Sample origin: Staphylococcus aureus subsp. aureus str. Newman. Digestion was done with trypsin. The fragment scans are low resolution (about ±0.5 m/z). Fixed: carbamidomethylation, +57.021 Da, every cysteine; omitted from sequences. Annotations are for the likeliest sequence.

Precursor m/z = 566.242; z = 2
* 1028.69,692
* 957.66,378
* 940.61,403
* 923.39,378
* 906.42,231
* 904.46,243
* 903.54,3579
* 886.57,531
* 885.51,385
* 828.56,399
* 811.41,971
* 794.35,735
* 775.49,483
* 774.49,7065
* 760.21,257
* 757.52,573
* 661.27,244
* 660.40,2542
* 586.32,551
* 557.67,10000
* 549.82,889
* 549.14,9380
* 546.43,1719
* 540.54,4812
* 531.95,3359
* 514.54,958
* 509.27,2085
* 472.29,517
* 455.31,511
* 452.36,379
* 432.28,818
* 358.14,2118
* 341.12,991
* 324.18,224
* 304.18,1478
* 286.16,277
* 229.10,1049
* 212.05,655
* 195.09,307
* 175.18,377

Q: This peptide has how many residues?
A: 9 residues.

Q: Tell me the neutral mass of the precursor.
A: In daltons, 1130.469, from (m/z − 1.00728) × 2.

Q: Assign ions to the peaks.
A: y1 = 175.18, y2 = 304.18, y3 = 432.28, y4 = 546.43, y5 = 660.40, y6 = 774.49, y7 = 903.54, y7++ = 452.36, y8++ = 509.27, b2 = 229.10, b3 = 358.14, b4 = 472.29, b5 = 586.32, b7 = 828.56, b8 = 957.66, y2-H2O = 286.16, y6-NH3 = 757.52, y7-H2O = 885.51, y7-NH3 = 886.57, b2-NH3 = 212.05, b3-NH3 = 341.12, b4-NH3 = 455.31, b7-NH3 = 811.41, b8-NH3 = 940.61, prec-H2O++ = 557.67, y5 M+1 = 661.27, y6 M+1 = 775.49, y7 M+1 = 904.46

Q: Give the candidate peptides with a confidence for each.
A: NNENNNQER (0.99)

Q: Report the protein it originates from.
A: Alkaline shock protein 23 (asp23, P0A0P8), residues 157 to 165; it is shared, with other genes numbering 3.